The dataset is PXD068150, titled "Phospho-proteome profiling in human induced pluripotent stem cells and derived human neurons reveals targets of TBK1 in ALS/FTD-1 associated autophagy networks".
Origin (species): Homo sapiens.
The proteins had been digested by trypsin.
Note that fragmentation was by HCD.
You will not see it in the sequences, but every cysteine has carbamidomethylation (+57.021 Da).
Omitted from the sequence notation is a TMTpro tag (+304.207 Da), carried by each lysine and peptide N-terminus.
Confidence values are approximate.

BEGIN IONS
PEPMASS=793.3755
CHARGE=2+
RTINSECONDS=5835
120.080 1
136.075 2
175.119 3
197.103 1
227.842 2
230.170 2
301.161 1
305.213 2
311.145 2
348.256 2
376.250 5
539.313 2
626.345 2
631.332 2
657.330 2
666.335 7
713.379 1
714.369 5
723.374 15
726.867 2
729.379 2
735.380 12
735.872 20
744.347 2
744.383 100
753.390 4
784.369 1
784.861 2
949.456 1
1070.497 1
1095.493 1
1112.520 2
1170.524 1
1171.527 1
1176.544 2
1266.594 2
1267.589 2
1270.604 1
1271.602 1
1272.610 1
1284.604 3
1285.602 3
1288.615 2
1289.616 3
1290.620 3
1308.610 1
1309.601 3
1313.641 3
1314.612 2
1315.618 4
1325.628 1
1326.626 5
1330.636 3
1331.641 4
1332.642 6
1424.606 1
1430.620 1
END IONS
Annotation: y1 175.119 | b1 376.250 | b2 539.313 | b3 626.345 | b4 713.379 | y3-H3PO4 301.161 | y10-H3PO4 949.456 | y11-H3PO4 1112.520 | b11-H3PO4 1313.641 | b11-H3PO4(2+) 657.330 | a1 348.256 | p-H3PO4(2+) 744.383 | p-H2O(2+) 784.369 | p-NH3(2+) 784.861 | imm(F) 120.080 | imm(Y) 136.075 | cleaved tag 305.213
Top hit: AYSSFGGGRGS[Phospho]R [98%]
Modified residues: phosphorylation on S11; Elemental formula: C58[13C]7H102N19[15N]2O23P; Explained intensity: 49%; Cleavages seen: 5 of 11; Protein: Eukaryotic translation initiation factor 4H (EIF4H, Q15056); Organism: Homo sapiens; Precursor neutral mass: 1584.736 Da; Residues the ladder does not order: F5-S11